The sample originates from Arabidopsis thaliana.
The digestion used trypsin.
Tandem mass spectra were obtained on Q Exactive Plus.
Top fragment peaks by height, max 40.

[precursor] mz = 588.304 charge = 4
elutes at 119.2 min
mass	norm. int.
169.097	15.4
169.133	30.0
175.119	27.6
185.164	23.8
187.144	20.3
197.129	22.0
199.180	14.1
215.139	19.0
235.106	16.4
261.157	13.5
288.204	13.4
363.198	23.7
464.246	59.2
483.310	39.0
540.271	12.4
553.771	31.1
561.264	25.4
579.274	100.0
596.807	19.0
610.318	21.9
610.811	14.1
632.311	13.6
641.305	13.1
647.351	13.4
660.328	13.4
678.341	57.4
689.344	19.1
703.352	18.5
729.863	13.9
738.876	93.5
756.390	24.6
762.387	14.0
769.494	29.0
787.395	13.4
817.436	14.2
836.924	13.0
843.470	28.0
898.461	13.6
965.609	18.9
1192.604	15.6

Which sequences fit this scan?
- VGTLFHQDAHLWAPVVDTTSR: 0.99

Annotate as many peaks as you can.
175.119 is y1 | 363.198 is y3 | 464.246 is y4 | 579.274 is y5 | 678.341 is y6 | 553.771 is b10^2+ | 610.318 is b11^2+ | 703.352 is b12^2+ | 738.876 is b13^2+ | 787.395 is b14^2+ | 836.924 is b15^2+ | 561.264 is y5-H2O | 660.328 is y6-H2O | 729.863 is b13-H2O^2+ | 169.097 is int. AP | 169.133 is int. PV-CO | 187.144 is int. TL-CO | 197.129 is int. PV | 215.139 is int. TL | 261.157 is int. LF

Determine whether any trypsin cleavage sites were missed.
No missed sites.

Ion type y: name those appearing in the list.
y1, y3, y4, y5 and y6.

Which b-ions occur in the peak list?
b10, b11, b12, b13, b14 and b15.

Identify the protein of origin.
Delta-1-pyrroline-5-carboxylate synthase B (P5CSB, P54888), residues 276 to 296; number of other genes with the same peptide: 2.